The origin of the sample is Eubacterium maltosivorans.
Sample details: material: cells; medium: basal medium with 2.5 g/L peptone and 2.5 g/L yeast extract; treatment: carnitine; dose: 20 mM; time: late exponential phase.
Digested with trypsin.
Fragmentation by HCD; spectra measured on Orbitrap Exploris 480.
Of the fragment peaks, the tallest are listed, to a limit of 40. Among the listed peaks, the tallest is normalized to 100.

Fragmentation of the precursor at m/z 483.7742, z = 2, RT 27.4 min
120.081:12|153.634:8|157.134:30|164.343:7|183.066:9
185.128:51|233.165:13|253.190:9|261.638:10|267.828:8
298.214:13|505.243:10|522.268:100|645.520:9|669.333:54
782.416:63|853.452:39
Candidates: {"IALFPSYR": "near certain, 99%"}
PTMs: none | Theoretical neutral mass: 965.5335 Da | Error: +0.4 ppm | Matched intensity: 86% | Bonds covered: 4 of 7 | Taxon: Eubacterium maltosivorans | Neutral mass: 965.534 Da | Order not shown by the fragments: P5-R8
Assigned peaks: imm. F at 120.081, a2 at 157.134, b2 at 185.128, y4^2 at 261.638, b3 at 298.214, y4-NH3 at 505.243, y4 at 522.268, y5 at 669.333, y6 at 782.416, y7 at 853.452